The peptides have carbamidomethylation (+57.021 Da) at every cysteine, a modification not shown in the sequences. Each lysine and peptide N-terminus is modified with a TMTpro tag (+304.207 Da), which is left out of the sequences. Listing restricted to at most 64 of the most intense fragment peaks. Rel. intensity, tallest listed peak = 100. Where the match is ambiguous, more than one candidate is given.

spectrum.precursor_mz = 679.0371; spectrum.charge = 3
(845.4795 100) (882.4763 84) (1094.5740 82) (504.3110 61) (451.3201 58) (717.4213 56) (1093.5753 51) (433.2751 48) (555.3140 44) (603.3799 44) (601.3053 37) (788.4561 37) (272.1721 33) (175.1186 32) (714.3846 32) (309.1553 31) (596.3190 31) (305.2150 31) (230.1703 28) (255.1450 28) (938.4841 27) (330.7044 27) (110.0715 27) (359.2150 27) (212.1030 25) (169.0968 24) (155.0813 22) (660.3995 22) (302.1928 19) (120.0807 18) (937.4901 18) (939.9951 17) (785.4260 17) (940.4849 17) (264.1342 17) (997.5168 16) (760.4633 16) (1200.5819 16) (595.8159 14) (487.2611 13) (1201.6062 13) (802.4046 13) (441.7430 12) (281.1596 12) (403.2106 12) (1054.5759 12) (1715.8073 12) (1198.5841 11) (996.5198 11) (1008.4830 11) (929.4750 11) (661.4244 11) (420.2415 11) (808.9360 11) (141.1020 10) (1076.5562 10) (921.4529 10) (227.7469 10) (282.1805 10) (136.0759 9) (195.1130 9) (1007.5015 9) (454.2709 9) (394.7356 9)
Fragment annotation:
y(1)	175.1186
y(2)	272.1721
y(5)	487.2611
y(6)	601.3053
y(7)	714.3846
y(8)	785.4260
y(9)	882.4763
y(9)++	441.7430
y(10)	996.5198
y(11)	1093.5753
y(12)++	595.8159
b(1)	433.2751
b(2)	504.3110
b(3)	603.3799
b(4)	660.3995
b(5)	717.4213
b(6)	788.4561
b(7)	845.4795
y(2)-NH3	255.1450
y(11)-NH3	1076.5562
a(6)	760.4633
int. PA-CO	141.1020
int. GP	155.0813
int. PA	169.0968
int. PP	195.1130
int. PN	212.1030
int. PAI	282.1805
int. PPN	309.1553
tag ion	305.2150
Shortlist: {"QAVGGAGPPNPAINGSAPR": "firm"}
Chemical formula: C81[13C]7H144N26[15N]2O27 | Error: -1.8 ppm | Explained intensity: 57% | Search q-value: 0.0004 | Source protein: SHC-transforming protein 1 (SHC1, P29353) | Position in protein: 438-456 | Organism: Homo sapiens | Stretches of unproven order: G15-A17

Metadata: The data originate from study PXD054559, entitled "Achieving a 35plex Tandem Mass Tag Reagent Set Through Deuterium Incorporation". The sample originates from Homo sapiens. The sample: material: cells. Protease for the digest: trypsin. MS/MS fragmentation: HCD.